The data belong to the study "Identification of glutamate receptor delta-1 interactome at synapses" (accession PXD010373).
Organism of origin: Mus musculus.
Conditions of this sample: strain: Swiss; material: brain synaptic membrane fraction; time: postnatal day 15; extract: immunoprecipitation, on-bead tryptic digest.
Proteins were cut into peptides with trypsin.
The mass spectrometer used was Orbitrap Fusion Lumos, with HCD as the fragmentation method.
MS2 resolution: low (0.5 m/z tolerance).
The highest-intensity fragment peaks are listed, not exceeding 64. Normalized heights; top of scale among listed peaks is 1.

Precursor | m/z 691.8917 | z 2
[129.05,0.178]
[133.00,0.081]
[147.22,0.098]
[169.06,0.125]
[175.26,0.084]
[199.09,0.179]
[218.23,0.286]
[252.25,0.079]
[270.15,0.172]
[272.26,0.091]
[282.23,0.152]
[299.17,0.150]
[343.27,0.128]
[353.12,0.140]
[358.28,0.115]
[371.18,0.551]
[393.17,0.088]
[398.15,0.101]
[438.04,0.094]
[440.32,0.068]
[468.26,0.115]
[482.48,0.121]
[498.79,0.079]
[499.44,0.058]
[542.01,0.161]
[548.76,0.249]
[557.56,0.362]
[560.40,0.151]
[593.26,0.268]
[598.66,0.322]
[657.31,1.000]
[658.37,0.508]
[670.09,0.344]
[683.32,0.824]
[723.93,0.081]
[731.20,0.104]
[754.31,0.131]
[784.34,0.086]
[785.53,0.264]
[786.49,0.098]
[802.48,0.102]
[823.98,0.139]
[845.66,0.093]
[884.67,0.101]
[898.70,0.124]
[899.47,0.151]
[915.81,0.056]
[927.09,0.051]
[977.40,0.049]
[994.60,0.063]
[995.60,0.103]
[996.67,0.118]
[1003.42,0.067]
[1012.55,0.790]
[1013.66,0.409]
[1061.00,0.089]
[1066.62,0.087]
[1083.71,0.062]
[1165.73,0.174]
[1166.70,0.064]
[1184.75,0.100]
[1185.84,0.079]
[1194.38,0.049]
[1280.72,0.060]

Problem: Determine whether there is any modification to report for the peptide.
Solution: No modifications to list.

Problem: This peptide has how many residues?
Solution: Length: 13 residues.

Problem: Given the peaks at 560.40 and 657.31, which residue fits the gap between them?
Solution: The gap comes to 96.91. The residue that fits is proline (P), residue mass 97.05.

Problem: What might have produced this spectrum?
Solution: VSLANLKPSPNSR [99%]

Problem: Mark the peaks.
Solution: {"657.31": "y6", "683.32": "precursor-H2O++", "1012.55": "y9", "371.18": "b4", "658.37": "y6 M+1", "1013.66": "y9 M+1", "598.66": "b6 or y11++", "785.53": "y7", "282.23": "b3-H2O", "560.40": "y5", "353.12": "b4-H2O", "343.27": "a4", "169.06": "b2-H2O", "898.70": "y8", "358.28": "y3-H2O", "468.26": "b5-NH3", "995.60": "y9-NH3", "786.49": "y7 M+1", "272.26": "a3", "1066.62": "y10-NH3", "175.26": "y1", "994.60": "y9-H2O", "1083.71": "y10"}

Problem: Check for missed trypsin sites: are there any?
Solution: No missed cleavages.

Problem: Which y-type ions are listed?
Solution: y1, y5, y6, y7, y8, y9 and y10.

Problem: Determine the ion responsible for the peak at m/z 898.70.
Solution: The ion y8 accounts for m/z 898.70: the last 8 residues (LKPSPNSR), charge 1+.